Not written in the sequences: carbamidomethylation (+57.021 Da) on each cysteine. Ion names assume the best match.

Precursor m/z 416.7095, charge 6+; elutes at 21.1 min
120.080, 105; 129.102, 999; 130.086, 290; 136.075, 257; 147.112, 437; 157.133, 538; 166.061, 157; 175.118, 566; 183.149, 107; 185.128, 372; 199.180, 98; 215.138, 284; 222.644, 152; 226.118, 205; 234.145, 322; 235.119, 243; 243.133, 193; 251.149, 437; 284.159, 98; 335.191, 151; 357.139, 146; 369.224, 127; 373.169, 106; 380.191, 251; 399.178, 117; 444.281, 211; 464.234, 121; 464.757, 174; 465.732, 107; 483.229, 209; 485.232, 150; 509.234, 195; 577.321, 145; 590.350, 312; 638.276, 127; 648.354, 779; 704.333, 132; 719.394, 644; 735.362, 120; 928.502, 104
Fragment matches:
147.112	y_1 +K
234.145	y_2 +S
444.281	y_4 +PL
222.644	y_4++
928.502	y_9
464.757	y_9++
251.149	b_2 +LH
380.191	b_3 +E
509.234	b_4 +E
638.276	b_5 +E
129.102	y_1-H2O
130.086	y_1-NH3
357.139	internal PGSD
485.232	internal PGSDK
Leading candidate: LHEEEPPQNMKPHPGSDKPLSK
Match confidence: 0.90
Mods: none
Elemental formula: C108H171N31O35S
Theoretical neutral mass: 2494.2275 Da
Intensity explained: 39%
Backbone bonds with an ion: 8 of 21
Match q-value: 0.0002
From protein: Eukaryotic translation initiation factor 2A (Eif2a, Q8BJW6)
Precursor neutral mass: 2494.213 Da
Order not shown by the fragments: L1-H2, P6-H13, P14-K18, P19-L20

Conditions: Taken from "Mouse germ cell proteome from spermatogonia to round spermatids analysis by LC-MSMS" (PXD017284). The sample under study is from Mus musculus. The sample: material: male germ cells; fraction: fraction 1. The sample was digested using trypsin. Recorded with HCD fragmentation (instrument: Q Exactive HF).